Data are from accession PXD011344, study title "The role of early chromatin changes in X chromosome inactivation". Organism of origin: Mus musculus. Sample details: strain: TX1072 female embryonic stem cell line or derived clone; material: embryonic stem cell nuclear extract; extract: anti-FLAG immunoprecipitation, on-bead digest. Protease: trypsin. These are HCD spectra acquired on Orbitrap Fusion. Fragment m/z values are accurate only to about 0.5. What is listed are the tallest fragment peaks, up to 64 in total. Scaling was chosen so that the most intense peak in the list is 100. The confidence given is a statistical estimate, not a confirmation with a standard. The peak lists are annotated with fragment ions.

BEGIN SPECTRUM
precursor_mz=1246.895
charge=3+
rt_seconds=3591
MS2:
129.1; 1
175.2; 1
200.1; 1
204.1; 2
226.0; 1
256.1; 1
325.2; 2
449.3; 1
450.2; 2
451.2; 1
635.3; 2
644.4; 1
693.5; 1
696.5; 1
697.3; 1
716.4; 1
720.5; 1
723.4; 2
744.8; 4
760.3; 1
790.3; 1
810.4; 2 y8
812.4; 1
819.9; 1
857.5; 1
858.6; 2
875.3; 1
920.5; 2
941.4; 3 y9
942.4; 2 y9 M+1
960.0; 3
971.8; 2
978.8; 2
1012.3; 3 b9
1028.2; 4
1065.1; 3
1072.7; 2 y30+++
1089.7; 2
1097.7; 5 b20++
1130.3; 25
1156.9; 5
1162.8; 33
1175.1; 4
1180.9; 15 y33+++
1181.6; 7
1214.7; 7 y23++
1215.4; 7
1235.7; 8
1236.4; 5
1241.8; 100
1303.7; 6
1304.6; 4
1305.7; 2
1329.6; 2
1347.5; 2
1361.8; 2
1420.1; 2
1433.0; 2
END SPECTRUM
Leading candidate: QAPQVHVDHEVAHGPESDLFSETSSIMSGSEMSGR
P(correct): 90%
Explained intensity: 13% | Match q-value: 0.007 | Protein: Elongator complex protein 1 (Elp1, Q7TT37) | Residues: 1148-1182 | Protein's organism: Mus musculus | Neutral mass: 3737.663 Da